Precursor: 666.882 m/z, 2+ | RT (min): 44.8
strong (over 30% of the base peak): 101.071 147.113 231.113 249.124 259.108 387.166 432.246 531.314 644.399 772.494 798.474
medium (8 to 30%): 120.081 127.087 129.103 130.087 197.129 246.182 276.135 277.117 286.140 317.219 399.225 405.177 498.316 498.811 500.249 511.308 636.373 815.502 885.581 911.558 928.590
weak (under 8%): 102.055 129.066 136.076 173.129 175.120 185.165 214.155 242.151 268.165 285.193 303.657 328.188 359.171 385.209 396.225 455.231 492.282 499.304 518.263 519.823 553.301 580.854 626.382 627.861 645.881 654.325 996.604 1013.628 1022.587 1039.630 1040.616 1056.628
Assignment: EFQLK[Carbamidomethyl]VVDAVK 75%
Neutral mass: 1331.749 Da
Peak assignments:
101.07 immonium Q
102.06 a1
120.08 immonium F
129.10 y1-H2O
130.09 y1-NH3
147.11 y1
214.16 int(QL-CO)
242.15 int(QL)
246.18 y2
249.12 a2
259.11 b2-H2O
276.14 int(FQ)
277.12 b2
285.19 int(K[Carbamidomethyl]V)
286.14 int(VDA)
317.22 y3
385.21 int(VVDA)
387.17 b3-H2O
405.18 b3
432.25 y4
500.25 b4-H2O
518.26 b4
519.82 y9-H2O++
531.31 y5
798.47 y7-NH3
815.50 y7
911.56 y8-NH3
928.59 y8

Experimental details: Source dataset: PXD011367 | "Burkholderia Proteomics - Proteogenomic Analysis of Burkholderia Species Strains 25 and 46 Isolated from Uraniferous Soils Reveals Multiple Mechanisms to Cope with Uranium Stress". Organism(s): Burkholderia sp. H5.7(2011). Conditions of this sample: strain: SRS-46; genome: SAMN08567954; material: cells; treatment: untreated (no uranium); dose: 0 µM uranium; time: 1 day; medium: 4 M medium with 0.04% yeast extract. Proteins were cut into peptides with trypsin. Data acquired on Q Exactive.